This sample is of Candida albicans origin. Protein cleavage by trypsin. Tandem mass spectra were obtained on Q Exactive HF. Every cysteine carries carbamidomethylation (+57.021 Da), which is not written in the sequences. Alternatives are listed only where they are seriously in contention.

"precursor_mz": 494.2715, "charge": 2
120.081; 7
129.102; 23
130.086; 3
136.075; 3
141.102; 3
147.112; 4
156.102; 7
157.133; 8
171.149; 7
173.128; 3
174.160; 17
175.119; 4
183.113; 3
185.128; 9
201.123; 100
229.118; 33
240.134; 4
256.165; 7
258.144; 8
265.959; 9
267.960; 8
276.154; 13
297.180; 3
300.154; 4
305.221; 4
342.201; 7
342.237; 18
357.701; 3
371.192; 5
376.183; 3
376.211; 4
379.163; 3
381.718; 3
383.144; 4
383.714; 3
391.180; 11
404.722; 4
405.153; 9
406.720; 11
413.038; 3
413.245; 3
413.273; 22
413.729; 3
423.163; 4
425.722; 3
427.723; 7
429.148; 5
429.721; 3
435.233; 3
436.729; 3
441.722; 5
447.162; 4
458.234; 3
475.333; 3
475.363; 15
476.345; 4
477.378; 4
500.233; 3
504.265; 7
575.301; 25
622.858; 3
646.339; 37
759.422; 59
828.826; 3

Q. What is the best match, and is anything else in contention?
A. DILAAIDEK
P(correct): 0.99

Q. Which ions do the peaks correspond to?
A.
a2	201.123
y7	759.422
y6	646.339
b2	229.118
y5	575.301
y1-H2O	129.102
y2	276.154
y3	391.180
internal-LA	185.128
y2-H2O	258.144
internal-LA-CO	157.133
internal-LAA	256.165
y4	504.265
b3	342.201
internal-AAID	371.192
internal-AID	300.154
y1	147.112
y1-NH3	130.086

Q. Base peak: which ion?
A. m/z 201.123 is assigned as a2, that is, the first 2 residues (DI), charge 1+, minus CO.

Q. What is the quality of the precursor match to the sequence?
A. With a calculated m/z of 494.2715, the error comes to 0.0 ppm.